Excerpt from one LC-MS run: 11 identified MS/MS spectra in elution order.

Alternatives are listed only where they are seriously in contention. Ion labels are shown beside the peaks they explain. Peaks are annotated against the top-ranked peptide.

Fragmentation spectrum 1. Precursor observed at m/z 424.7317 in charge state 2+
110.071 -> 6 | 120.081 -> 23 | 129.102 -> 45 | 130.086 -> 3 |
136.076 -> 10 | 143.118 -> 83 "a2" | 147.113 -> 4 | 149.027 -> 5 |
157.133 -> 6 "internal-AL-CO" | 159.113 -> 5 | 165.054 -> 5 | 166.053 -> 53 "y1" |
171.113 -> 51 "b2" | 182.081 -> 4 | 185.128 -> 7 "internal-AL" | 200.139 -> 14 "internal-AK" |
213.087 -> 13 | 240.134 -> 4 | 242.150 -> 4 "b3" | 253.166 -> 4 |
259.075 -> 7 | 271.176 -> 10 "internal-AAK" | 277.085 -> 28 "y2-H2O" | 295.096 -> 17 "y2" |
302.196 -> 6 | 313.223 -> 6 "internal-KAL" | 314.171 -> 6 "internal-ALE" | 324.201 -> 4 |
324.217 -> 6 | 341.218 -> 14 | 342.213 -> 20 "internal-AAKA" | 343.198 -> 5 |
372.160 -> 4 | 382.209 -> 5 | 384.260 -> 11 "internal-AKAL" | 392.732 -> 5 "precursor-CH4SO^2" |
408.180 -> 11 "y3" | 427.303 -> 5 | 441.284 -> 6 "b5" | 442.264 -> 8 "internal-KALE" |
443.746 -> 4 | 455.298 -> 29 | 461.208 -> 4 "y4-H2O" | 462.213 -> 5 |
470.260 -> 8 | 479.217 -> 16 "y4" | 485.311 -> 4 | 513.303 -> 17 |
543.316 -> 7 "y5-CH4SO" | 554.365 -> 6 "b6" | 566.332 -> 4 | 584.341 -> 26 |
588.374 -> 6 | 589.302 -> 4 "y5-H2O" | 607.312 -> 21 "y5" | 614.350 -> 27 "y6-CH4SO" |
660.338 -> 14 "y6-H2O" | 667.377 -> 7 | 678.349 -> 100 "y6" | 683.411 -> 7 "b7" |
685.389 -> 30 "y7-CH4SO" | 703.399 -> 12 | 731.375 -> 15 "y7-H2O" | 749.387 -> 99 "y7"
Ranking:
  VAAKALEM[Oxidation]: secure, 99%
Elemental formula: C36H65N9O12S; Error: +1.8 ppm

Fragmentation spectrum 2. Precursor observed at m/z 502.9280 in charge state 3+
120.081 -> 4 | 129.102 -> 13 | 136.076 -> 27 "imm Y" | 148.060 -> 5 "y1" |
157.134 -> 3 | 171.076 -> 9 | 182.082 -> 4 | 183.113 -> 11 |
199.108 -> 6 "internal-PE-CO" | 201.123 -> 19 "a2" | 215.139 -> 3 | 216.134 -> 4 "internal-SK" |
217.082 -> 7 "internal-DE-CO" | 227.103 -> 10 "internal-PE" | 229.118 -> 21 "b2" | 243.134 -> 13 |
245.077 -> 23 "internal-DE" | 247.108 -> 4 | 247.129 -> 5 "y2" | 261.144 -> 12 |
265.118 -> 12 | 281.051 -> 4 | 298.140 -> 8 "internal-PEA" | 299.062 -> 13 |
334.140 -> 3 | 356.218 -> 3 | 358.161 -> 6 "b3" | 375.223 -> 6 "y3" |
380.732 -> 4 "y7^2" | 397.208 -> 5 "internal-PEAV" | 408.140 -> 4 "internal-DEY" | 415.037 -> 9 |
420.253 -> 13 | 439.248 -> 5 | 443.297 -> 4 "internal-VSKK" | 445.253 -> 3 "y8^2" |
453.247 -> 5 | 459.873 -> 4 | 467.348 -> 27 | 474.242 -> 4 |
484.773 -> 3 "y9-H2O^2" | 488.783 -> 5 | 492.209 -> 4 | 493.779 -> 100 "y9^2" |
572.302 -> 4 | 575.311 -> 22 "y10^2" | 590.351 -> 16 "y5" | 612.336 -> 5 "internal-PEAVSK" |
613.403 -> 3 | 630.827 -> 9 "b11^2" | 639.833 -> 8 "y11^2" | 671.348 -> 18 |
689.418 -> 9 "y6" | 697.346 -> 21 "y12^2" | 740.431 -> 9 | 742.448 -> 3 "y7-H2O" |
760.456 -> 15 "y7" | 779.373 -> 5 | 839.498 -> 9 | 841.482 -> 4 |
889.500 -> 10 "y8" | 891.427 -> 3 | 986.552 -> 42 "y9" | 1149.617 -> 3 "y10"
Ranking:
  LDEYPEAVSKKVE: secure, 99%
Elemental formula: C67H107N15O24; Error: +0.6 ppm

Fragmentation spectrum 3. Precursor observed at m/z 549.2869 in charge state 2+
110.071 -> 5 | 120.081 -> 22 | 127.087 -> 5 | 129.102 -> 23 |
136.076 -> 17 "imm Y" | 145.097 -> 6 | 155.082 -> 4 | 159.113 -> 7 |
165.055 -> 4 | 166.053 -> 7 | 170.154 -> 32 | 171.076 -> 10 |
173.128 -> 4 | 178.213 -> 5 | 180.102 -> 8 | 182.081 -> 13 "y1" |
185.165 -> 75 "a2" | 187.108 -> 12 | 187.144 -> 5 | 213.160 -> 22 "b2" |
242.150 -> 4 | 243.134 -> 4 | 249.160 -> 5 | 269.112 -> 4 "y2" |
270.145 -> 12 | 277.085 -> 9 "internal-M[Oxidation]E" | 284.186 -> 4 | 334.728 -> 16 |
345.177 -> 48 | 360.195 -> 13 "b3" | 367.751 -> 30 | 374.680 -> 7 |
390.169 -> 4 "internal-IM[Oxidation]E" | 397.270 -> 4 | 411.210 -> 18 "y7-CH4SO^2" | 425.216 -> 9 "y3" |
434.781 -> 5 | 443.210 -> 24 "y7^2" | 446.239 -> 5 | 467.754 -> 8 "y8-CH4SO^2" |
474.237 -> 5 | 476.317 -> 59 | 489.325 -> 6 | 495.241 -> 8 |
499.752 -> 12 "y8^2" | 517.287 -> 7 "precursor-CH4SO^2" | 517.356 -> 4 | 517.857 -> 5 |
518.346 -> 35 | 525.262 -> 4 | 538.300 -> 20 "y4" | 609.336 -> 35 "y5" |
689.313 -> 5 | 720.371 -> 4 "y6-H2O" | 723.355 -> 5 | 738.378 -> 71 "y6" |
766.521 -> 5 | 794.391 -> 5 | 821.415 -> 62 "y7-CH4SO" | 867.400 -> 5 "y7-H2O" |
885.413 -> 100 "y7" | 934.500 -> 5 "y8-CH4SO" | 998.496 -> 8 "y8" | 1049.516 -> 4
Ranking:
  VIM[Oxidation]EALRSY: secure, 99%
Elemental formula: C48H80N12O15S; Error: +0.5 ppm

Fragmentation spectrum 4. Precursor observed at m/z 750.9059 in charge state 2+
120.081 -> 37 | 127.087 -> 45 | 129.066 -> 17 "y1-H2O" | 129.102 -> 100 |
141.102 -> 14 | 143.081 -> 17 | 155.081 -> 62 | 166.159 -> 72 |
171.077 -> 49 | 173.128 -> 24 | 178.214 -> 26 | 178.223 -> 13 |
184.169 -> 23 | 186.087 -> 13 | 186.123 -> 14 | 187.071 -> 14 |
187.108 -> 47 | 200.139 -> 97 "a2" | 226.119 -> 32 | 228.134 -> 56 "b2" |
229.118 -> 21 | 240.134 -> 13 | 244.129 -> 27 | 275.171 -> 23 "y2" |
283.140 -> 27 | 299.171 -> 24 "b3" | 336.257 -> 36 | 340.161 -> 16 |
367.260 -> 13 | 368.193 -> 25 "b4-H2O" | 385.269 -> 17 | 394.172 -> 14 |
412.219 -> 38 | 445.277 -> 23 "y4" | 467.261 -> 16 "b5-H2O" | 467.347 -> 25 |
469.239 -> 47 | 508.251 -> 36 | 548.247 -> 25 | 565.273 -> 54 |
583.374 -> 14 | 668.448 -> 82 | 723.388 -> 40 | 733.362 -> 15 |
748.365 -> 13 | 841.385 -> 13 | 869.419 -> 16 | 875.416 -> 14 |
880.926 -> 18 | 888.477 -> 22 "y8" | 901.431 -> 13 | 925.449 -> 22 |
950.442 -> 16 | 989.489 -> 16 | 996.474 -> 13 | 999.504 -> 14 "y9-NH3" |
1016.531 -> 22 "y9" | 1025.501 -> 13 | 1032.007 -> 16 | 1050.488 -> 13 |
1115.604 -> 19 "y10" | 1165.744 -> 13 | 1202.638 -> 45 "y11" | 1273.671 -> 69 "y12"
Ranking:
  NIASVQTNEVGLKQ: secure, 99%
Elemental formula: C63H109N19O23; Error: +1.9 ppm

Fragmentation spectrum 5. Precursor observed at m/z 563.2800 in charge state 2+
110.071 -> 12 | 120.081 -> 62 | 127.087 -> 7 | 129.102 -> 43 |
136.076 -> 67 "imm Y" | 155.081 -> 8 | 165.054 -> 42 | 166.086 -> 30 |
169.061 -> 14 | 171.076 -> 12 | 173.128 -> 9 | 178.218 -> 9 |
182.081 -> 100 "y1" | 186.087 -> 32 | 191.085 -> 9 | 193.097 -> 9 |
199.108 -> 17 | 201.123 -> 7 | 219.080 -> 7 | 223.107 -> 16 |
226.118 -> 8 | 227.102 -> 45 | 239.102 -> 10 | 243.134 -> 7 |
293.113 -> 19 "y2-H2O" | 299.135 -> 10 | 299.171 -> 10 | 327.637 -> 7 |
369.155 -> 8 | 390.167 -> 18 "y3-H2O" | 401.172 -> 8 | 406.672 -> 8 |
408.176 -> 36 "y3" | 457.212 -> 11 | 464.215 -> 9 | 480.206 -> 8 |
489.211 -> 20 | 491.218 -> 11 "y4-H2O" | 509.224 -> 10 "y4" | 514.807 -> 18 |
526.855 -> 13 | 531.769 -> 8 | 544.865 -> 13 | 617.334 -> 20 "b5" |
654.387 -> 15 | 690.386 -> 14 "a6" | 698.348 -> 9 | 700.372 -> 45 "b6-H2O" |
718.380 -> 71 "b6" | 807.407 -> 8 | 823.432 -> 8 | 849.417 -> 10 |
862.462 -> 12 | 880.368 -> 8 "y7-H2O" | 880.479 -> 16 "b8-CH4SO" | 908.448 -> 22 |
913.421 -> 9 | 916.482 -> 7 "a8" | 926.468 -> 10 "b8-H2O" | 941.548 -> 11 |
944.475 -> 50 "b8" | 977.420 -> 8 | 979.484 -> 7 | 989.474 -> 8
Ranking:
  KVM[Oxidation]LETPEY: probable, 90%
Elemental formula: C50H80N10O17S; Error: +2.7 ppm

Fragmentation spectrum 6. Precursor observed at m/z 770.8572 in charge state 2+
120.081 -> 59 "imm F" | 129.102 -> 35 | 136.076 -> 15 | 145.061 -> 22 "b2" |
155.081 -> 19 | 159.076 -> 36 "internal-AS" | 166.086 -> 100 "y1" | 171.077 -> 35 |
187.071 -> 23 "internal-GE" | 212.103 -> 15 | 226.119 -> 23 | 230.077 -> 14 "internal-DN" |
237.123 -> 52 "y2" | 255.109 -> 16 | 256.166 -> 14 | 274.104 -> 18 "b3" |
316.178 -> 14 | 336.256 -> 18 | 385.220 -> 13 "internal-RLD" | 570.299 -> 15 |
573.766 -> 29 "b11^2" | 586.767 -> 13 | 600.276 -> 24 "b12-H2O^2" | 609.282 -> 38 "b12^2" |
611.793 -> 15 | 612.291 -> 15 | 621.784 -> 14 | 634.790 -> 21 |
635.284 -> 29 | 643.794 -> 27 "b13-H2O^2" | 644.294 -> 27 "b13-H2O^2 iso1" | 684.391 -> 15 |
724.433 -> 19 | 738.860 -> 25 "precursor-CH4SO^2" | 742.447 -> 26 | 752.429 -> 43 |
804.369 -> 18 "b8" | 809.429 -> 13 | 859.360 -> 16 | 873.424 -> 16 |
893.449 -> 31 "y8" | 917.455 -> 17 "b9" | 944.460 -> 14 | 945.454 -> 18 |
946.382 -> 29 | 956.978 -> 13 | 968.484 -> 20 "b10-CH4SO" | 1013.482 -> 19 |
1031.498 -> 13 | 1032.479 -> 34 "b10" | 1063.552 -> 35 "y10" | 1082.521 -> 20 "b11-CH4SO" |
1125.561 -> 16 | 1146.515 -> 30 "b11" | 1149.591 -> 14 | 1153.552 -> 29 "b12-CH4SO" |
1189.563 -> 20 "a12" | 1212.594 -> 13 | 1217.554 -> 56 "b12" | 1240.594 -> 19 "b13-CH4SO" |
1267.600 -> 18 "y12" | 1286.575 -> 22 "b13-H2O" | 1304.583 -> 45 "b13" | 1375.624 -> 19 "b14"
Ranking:
  SGEGM[Oxidation]GIRLDNASAF: secure, 99%
Elemental formula: C63H101N19O24S; Error: +0.7 ppm

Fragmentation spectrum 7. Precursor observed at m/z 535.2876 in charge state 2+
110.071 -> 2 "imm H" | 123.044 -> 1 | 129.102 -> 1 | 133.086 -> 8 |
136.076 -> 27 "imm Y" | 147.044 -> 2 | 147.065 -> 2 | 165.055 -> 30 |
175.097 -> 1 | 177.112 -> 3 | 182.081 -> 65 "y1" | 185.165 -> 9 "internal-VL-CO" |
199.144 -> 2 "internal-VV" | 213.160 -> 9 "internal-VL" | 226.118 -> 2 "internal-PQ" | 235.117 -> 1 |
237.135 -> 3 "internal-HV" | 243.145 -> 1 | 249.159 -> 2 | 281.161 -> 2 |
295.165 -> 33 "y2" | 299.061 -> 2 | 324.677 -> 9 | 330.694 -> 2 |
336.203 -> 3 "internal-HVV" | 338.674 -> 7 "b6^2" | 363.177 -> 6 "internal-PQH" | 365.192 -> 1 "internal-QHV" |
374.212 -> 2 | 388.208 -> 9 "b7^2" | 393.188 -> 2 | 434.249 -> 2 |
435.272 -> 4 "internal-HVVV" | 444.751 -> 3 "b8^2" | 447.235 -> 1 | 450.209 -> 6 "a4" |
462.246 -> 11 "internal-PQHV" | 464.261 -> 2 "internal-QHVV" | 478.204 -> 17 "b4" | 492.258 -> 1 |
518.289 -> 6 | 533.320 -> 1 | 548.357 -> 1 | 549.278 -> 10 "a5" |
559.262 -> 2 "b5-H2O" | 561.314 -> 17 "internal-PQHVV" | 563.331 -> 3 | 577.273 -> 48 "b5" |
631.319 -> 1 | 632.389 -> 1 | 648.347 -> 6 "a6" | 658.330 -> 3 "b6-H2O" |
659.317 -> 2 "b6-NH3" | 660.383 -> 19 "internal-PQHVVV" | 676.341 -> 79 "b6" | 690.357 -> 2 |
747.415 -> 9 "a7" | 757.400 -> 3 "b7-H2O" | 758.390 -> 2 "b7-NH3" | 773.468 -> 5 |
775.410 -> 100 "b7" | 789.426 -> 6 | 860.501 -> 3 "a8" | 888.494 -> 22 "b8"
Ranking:
  DPQHVVVLY: secure, 99%
Elemental formula: C50H76N12O14; Error: +0.2 ppm

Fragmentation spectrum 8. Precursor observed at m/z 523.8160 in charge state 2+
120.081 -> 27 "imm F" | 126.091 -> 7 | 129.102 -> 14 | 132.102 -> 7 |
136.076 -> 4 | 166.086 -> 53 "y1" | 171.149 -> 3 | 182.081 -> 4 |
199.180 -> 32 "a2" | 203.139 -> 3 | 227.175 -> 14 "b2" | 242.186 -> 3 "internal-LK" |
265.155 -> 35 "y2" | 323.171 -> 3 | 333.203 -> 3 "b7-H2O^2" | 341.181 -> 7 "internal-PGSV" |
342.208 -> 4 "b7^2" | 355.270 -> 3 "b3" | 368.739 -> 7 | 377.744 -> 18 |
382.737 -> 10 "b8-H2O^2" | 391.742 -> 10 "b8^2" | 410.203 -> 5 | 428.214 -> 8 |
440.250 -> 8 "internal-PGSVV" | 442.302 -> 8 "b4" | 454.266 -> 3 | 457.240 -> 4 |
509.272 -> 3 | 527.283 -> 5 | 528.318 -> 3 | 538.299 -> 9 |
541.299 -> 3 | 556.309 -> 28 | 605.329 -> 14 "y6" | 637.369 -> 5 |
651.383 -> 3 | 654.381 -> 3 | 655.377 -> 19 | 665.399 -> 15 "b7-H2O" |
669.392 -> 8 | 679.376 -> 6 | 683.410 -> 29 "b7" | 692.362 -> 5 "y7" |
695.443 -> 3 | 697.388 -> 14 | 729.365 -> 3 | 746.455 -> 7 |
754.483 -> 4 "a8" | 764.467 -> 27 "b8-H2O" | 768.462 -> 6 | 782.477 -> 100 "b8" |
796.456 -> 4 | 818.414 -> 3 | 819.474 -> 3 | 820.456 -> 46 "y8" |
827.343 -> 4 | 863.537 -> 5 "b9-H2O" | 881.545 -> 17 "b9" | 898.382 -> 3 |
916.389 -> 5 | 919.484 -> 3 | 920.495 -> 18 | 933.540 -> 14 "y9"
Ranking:
  ILKSPGSVVF: secure, 99%
Elemental formula: C50H83N11O13; Error: +0.3 ppm

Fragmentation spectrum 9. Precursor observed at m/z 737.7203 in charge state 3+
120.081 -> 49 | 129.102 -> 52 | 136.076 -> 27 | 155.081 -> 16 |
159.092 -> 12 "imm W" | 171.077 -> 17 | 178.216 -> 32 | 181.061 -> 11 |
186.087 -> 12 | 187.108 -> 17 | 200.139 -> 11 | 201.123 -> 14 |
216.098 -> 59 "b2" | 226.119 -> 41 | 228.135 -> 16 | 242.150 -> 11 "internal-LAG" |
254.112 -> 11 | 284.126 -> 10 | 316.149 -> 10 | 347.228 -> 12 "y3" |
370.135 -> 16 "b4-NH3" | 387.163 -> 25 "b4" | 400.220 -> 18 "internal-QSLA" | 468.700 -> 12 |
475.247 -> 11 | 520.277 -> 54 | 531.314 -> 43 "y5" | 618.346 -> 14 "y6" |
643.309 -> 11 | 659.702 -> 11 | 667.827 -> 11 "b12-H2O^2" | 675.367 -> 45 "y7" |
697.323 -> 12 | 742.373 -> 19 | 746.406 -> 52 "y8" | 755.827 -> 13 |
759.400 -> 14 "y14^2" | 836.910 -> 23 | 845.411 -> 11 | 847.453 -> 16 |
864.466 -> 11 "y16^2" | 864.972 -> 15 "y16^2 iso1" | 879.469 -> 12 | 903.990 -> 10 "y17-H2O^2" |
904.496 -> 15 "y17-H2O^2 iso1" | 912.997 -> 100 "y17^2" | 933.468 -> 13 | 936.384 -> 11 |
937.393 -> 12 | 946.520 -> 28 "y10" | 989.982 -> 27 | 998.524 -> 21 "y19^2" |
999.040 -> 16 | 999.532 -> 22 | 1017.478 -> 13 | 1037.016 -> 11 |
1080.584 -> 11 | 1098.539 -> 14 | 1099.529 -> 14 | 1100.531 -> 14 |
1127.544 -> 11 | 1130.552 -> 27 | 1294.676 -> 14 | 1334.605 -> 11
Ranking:
  SQGNPPLKEWQSLAGSPSSKL: secure, 99%
Elemental formula: C97H155N27O32; Error: +2.7 ppm

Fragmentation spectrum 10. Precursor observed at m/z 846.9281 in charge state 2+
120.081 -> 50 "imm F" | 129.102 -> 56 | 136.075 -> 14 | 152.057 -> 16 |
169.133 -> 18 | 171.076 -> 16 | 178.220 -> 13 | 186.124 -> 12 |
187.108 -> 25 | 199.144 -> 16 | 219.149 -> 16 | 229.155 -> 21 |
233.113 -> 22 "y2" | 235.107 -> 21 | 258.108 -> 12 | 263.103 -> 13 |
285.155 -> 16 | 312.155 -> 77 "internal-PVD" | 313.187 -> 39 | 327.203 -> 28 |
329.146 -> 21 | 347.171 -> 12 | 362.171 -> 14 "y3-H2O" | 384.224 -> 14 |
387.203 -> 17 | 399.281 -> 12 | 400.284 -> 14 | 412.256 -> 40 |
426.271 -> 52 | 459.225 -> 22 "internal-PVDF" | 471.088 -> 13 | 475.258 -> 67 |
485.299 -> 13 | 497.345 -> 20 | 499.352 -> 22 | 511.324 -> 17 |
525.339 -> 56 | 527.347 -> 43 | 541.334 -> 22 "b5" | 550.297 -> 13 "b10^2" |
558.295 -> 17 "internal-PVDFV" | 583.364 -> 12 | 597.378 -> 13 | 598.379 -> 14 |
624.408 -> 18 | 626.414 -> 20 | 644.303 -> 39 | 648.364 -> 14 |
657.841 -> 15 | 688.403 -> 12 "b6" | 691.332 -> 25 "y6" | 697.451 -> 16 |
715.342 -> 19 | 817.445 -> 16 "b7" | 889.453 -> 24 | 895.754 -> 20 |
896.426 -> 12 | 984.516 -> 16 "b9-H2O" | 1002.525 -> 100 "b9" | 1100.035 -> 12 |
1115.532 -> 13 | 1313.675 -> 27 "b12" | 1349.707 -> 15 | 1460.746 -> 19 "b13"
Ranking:
  LGKIEFEGQPVDFVD: secure, 99%
Elemental formula: C78H117N17O25; Error: +0.6 ppm

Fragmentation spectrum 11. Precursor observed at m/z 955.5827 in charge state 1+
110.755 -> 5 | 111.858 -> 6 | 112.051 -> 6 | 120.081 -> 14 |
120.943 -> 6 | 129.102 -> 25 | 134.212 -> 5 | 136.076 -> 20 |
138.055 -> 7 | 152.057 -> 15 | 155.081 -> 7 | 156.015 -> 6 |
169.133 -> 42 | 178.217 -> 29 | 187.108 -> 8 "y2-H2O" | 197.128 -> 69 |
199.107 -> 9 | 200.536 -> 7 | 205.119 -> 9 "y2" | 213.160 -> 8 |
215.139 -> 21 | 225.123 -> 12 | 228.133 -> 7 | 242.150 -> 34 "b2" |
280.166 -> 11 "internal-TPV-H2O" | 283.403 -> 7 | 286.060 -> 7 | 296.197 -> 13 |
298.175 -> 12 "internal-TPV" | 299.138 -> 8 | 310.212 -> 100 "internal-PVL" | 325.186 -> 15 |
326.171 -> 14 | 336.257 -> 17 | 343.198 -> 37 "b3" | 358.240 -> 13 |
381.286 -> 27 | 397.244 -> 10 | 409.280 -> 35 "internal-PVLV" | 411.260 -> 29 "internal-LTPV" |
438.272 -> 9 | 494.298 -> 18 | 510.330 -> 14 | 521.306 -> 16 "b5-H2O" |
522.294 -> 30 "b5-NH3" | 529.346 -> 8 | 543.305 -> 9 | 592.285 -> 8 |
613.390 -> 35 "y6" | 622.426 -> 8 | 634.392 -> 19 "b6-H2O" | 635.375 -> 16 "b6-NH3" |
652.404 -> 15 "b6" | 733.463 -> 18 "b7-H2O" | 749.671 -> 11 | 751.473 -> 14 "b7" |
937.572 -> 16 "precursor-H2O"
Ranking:
  QLTPVLVSV: secure, 98%
Elemental formula: C44H78N10O13; Error: +0.5 ppm

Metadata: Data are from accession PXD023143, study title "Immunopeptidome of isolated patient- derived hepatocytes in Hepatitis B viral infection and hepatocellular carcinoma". This one is from Homo sapiens. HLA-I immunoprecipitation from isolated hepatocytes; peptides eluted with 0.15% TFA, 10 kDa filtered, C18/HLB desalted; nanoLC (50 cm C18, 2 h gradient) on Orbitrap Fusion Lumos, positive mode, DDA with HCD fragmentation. Experimental condition: extract: HLA-I bound peptides (immunoprecipitation). The samples were not digested with a protease. The fragmentation method was HCD, and the measurements were made on Orbitrap Fusion Lumos.